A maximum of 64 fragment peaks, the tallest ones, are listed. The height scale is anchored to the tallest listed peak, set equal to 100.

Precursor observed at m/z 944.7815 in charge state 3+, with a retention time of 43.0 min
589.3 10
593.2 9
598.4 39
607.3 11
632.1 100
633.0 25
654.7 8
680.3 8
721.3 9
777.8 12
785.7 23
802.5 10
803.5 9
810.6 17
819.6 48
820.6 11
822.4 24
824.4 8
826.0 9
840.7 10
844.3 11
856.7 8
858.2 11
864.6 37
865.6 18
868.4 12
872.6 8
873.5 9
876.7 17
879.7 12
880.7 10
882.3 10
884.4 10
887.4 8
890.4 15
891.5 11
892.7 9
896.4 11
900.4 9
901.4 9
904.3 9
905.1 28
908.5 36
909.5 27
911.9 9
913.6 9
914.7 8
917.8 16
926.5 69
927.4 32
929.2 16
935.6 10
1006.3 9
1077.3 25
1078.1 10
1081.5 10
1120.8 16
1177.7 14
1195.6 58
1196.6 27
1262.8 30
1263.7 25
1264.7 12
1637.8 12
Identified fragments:
- b5, 593.2
- y11²⁺, 598.4
- b6, 680.3
- y7, 721.3
- b15-H2O²⁺, 810.6
- b15²⁺, 819.6
- y8, 822.4
- y15²⁺, 826.0
- y16²⁺, 876.7
- y9, 935.6
- b18²⁺, 1006.3
- y20²⁺, 1077.3
- b10, 1081.5
- y21²⁺, 1120.8
- y11, 1195.6
- y11 M+1, 1196.6
- b15, 1637.8
Suggested sequence: AKC[Trioxidation]ELSSSVQTDINLPYLTMDSSGPK
Confidence: unlikely
Not ruled out: none in contention

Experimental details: The sample originates from Chlorocebus aethiops. Sample details: material: affinity-purified beta2 adrenergic receptor fractions, gel band; treatment: Galpha C-terminal peptide affinity purification; fraction: upper gel band (75 kDa, fractions 6-8). Digestion enzyme: trypsin. Data were collected with CID fragmentation on Orbitrap Fusion. Expect fragment mass errors of up to 0.5 m/z.